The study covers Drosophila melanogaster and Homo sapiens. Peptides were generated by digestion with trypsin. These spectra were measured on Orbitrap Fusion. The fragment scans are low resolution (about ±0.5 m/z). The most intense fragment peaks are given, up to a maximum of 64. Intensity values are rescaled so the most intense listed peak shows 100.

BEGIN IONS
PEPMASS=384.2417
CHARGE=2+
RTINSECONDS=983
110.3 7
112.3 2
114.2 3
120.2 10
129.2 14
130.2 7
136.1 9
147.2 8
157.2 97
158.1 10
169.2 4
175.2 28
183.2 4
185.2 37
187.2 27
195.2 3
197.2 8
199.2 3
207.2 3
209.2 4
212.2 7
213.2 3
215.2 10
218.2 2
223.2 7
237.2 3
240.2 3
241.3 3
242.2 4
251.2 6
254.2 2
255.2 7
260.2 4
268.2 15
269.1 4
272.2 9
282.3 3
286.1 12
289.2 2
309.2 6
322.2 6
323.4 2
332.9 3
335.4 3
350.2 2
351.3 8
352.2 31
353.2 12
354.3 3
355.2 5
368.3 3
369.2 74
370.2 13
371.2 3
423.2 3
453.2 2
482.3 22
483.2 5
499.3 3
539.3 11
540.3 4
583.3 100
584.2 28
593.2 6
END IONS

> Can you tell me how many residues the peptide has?
7 residues in total.

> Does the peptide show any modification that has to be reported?
No reportable modification.

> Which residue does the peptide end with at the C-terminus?
R, that is, arginine.

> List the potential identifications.
1. AITLPPR (98%)

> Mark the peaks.
175.2 -> y1 +R, 272.2 -> y2 +P, 369.2 -> y3 +P, 482.3 -> y4 +L, 583.3 -> y5 +T, 185.2 -> b2 +AI, 286.1 -> b3 +T, 254.2 -> y2-H2O, 255.2 -> y2-NH3, 351.3 -> y3-H2O, 352.2 -> y3-NH3, 268.2 -> b3-H2O, 157.2 -> a2, 370.2 -> y3 iso1, 483.2 -> y4 iso1, 584.2 -> y5 iso1

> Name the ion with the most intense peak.
It is y5 at m/z 583.3: the last 5 residues (TLPPR), charge 1+.